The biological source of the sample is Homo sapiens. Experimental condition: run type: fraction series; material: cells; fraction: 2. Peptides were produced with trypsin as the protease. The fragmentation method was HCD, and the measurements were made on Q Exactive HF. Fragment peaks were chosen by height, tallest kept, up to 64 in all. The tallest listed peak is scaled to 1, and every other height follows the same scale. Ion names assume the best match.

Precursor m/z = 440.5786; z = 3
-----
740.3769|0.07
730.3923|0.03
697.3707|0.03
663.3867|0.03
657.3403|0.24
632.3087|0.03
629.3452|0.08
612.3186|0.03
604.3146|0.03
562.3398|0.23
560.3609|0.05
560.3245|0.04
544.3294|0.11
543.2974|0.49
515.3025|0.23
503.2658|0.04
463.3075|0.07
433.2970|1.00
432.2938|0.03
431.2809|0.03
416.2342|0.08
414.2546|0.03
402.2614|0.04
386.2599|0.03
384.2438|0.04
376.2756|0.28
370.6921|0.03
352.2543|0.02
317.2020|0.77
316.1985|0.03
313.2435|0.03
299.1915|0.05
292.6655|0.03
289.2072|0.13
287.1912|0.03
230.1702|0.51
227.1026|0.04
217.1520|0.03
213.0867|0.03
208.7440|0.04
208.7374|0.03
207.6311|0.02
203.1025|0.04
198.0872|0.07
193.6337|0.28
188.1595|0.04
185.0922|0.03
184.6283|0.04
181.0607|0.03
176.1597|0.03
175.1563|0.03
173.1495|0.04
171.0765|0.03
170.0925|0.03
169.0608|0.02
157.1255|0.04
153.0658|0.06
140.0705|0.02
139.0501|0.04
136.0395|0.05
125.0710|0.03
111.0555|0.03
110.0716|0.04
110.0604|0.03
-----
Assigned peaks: y2++ at 217.1520, internal-PE at 227.1026, whole tag at 230.1702, a1+ at 289.2072, b1+ at 317.2020, y1+ at 376.2756, a2+ at 386.2599, b2+ at 414.2546, y2+ at 433.2970, a3+ at 515.3025, b3+ at 543.2974, y3-H2O+ at 544.3294, y3+ at 562.3398, a4+ at 629.3452, b4+ at 657.3403, y4+ at 663.3867, b5-H2O+ at 740.3769
Likeliest peptide: [TMT6plex]-SPENTEGK[TMT6plex] (99%)
Mods: a TMT 6/10/11-plex tag on the N-terminus and a TMT 6/10/11-plex tag on K8
Molecular formula: C50[13C]8H96N12[15N]2O20
Calculated mass: 1318.7134 Da
Precursor error: +0.4 ppm
Intensity explained: 68%
Measured neutral mass: 1318.714 Da